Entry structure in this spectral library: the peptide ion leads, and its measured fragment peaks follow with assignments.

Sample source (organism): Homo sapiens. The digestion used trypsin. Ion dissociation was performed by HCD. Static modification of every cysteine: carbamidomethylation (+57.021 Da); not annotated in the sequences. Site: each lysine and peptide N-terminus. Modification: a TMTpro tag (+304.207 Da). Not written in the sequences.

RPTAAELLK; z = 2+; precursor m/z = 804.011
160.656;3
160.767;4
160.878;3
175.119;3
179.170;1
230.171;3
232.177;2
233.180;5
286.151;1
305.215;4 <cleaved tag>
373.186;2
419.295;8
444.290;5
451.321;9 <y1>
461.317;14 <b1>
530.271;6
547.297;2
564.405;4 <y2>
583.308;1 <internal-PTAAEL>
677.488;3 <y3>
713.427;2 <b4-NH3>
773.489;1
781.997;2
782.500;2
784.463;2 <b5-NH3>
786.426;2
787.427;8
795.009;2 <p-H2O²⁺>
795.497;12 <p-NH3²⁺>
801.494;1 <b5>
806.531;2 <y4>
877.567;1 <y5>
902.539;2 <a6>
913.506;4 <b6-NH3>
930.533;9 <b6>
986.563;2
1015.628;1 <a7>
1026.591;4 <b7-NH3>
1043.618;3 <b7>
1128.704;6 <y8-H2O>
1139.674;3 <b8-NH3>
1146.704;9 <y8>
1156.701;7 <b8>
1174.711;11
1302.804;3
1356.821;1
1357.819;1
1373.852;2
1374.842;7
1377.844;3
1401.853;3
1402.854;3
1427.864;4
1428.852;13
1429.850;15
1434.863;3
1444.887;20
1445.879;71
1446.876;100
1451.893;14
1452.893;20
1473.871;3
1474.872;4
1475.872;4
Match confidence: 99%

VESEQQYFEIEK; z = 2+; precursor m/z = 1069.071
120.081;8 <imm. F>
136.076;19 <imm. Y>
175.119;12
227.749;10
230.170;49
232.178;13
233.180;21
257.124;9 <internal-QQ>
305.215;63 <cleaved tag>
376.289;42 <a1>
388.288;21
404.283;88 <b1>
434.258;10
439.232;8
451.320;100 <y1>
505.333;10 <a2>
533.325;73 <b2>
547.343;8
562.351;11 <y2-H2O>
580.362;60 <y2>
620.356;32 <b3>
648.389;9
693.445;50 <y3>
719.427;13
721.405;15 <a4>
749.400;52 <b4>
766.427;10
822.489;34 <y4>
832.512;17
849.463;13 <a5>
877.458;53 <b5>
894.482;15
903.549;10
969.558;31 <y5>
970.558;34 <y5 iso1>
977.521;12 <a6>
1005.515;70 <b6>
1060.563;8 <p-NH3²⁺>
1061.057;15 <p-NH3²⁺ iso1>
1132.616;17 <y6>
1133.620;32
1140.587;10 <a7>
1141.594;16
1168.583;35 <b7>
1169.579;41 <b7 iso1>
1244.659;9
1261.682;10
1315.640;18 <b8>
1316.651;26 <b8 iso1>
1372.720;8
1389.741;8
1417.699;7
1444.680;22 <b9>
1445.691;51
1558.771;17
1605.805;12
1687.806;19
1734.865;8
1959.969;10
1965.982;8
1976.998;17
1977.988;24
1981.008;13
1982.991;16
Match confidence: 99%

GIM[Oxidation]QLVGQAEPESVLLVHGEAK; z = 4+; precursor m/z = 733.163
110.071;44 <imm. H>
120.081;16
136.075;16
175.119;11
186.087;23 <internal-GQ>
227.102;15 <internal-EP>
227.758;10
230.171;15
257.124;15 <internal-GQA>
283.129;11
301.139;10
305.215;16 <cleaved tag>
311.682;72
314.134;13 <internal-PES>
320.195;39
343.712;24
375.711;44
395.193;10
413.202;15 <internal-PESV>
418.301;25
423.245;16 <y5²⁺>
432.254;28
447.326;11 <a2>
451.321;43 <y1>
475.321;53 <b2>
506.225;9
522.357;17 <y2>
526.283;14 <internal-PESVL>
552.366;9
567.790;12
576.800;8
585.861;14 <y8²⁺>
609.847;11
620.379;18
622.356;62 <b3>
639.371;15 <internal-PESVLL>
651.400;10 <y3>
662.370;10
686.415;17 <b4-CH4SO>
705.465;12
708.422;63 <y4>
722.419;10 <a4>
723.995;10
741.374;8
750.412;100 <b4>
775.888;8
777.483;10
791.958;45 <y12²⁺>
799.500;9 <b5-CH4SO>
845.481;88 <y5>
863.501;36 <b5>
891.997;11 <y14²⁺>
944.550;34 <y6>
962.569;11 <b6>
984.539;8 <y16²⁺>
989.510;16
1018.989;8
1057.628;20 <y7>
1170.715;12 <y8>
1304.708;15
1305.727;13
1308.739;9
1309.747;11
1310.731;13
Match confidence: 99%

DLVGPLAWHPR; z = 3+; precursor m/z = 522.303
110.071;25 <imm. H>
120.081;5
155.081;21 <internal-GP>
159.091;15 <imm. W>
175.119;16 <y1>
183.149;20 <internal-PL-CO>
205.119;4 <y3²⁺>
211.144;8 <internal-PL>
230.171;12
232.178;4
233.181;6
235.119;4 <internal-HP>
240.170;4
255.145;11 <y2-NH3>
263.139;6
268.165;6 <internal-GPL>
272.171;45 <y2>
282.181;5 <internal-PLA>
289.646;3 <y4-NH3²⁺>
290.183;5
296.150;2 <internal-WH-CO>
298.158;2 <y4²⁺>
305.215;9 <cleaved tag>
307.119;3
311.207;3
316.702;3
324.145;8 <internal-WH>
339.202;3 <internal-GPLA>
345.214;2
388.288;4
392.203;6 <y3-NH3>
395.182;11 <internal-AWH>
409.230;22 <y3>
420.243;78 <b1>
438.745;4 <y7²⁺>
451.321;15
480.269;2
504.348;3
505.332;14 <a2>
506.289;3
508.267;3 <internal-LAWH>
532.325;3
533.327;100 <b2>
548.372;4
549.376;5
595.308;45 <y4>
604.400;10 <a3>
605.317;3 <internal-PLAWH>
632.395;28 <b3>
649.318;4 <y5-NH3>
653.358;3
662.338;5
666.345;73 <y5>
688.412;3
689.416;92 <b4>
762.402;2 <y6-NH3>
779.429;37 <y6>
782.400;2
803.463;3
804.469;4
876.481;17 <y7>
899.555;5 <b6>
933.503;31 <y8>
970.590;4 <b7>
Match confidence: 99%

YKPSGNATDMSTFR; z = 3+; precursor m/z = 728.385
116.070;6
120.081;15 <imm. F>
158.092;10 <y1-NH3>
175.119;43 <y1>
230.172;30
233.181;6
305.161;11 <y2-NH3>
305.216;30 <cleaved tag>
322.188;6 <y2>
388.289;16
436.798;11
440.284;15 <a1>
450.795;25 <b2²⁺>
468.279;36 <b1>
485.305;7
510.267;6 <y4>
628.369;10 <b6²⁺>
641.306;94 <y5>
663.888;6 <b7²⁺>
664.391;7 <b7²⁺ iso1>
723.049;8
739.448;8
741.447;8
743.453;14
745.459;17
756.332;9 <y6>
771.925;18 <b9²⁺>
772.426;32 <b9²⁺ iso1>
857.380;6 <y7>
858.939;19
928.418;10 <y8>
940.472;10
977.993;10
1003.993;5
1005.501;12
1011.513;12
1012.008;33
1014.012;60
1043.463;5
1099.479;9 <y10>
1100.480;11 <y10 iso1>
1186.516;7 <y11>
1187.513;9 <y11 iso1>
1240.534;6
1266.549;11 <y12-NH3>
1283.565;56 <y12>
1284.568;100
1386.717;6
1558.741;5
1797.846;6
1799.857;7
1844.836;6
1851.860;6
1852.867;8
1854.871;8
1859.876;9
1861.869;13
1863.870;18
1868.888;13
1869.884;31
1871.893;29
1873.900;35
1897.872;6
1899.879;5
Match confidence: 99%